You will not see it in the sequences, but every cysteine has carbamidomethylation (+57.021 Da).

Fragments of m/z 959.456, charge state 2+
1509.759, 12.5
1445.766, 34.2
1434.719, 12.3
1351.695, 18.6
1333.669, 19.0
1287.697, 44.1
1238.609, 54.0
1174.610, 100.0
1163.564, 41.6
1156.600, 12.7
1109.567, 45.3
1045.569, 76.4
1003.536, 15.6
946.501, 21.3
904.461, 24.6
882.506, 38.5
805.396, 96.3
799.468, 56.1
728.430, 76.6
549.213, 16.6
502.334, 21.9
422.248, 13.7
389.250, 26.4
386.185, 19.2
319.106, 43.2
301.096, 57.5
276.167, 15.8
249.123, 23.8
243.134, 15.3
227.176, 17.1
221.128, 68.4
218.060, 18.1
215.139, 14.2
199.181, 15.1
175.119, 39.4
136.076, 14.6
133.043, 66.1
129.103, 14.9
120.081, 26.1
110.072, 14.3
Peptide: TFCGTIEYM(+15.99)APEILTR
Posterior probability: 99%
Alternative assignments: none close
Calculated mass: 1916.9012 Da
Explained intensity: 80%
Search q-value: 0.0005
Precursor neutral mass: 1916.897 Da
Cleavage: one end was not made by the enzyme
Order not shown by the fragments: T1-F2, G4-T5, P11-E12
Fragment annotation:
| m/z | ion |
|---|---|
| 120.081 | immonium F |
| 133.043 | immonium C(cam) |
| 136.076 | immonium Y |
| 175.119 | y1 |
| 199.181 | int IL-CO |
| 215.139 | int TI |
| 218.060 | int CG |
| 221.128 | a2 |
| 227.176 | int IL |
| 243.134 | int IE |
| 249.123 | b2 |
| 276.167 | y2 |
| 301.096 | int CGT-H2O |
| 319.106 | int CGT |
| 389.250 | y3 |
| 502.334 | y4 |
| 549.213 | b5-H2O |
| 728.430 | y6 |
| 799.468 | y7 |
| 882.506 | y8-CH4SO |
| 946.501 | y8 |
| 1045.569 | y9-CH4SO |
| 1109.567 | y9 |
| 1174.610 | y10-CH4SO |
| 1238.609 | y10 |
| 1287.697 | y11-CH4SO |
| 1351.695 | y11 |
| 1434.719 | y12-H2O |
| 1445.766 | y13-CH4SO |
| 1509.759 | y13 |

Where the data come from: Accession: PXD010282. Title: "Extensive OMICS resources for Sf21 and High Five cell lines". Species listed for the study: Spodoptera frugiperda and Trichoplusia ni. The sample: strain: Sf21; material: cells; extract: tryptic peptides, high pH reversed-phase prefractionated; method: MaxQuant Andromeda peak list, HCD FTMS. enzyme=trypsin. Fragment peaks have been charge-reduced to 1+ wherever their charge could be determined.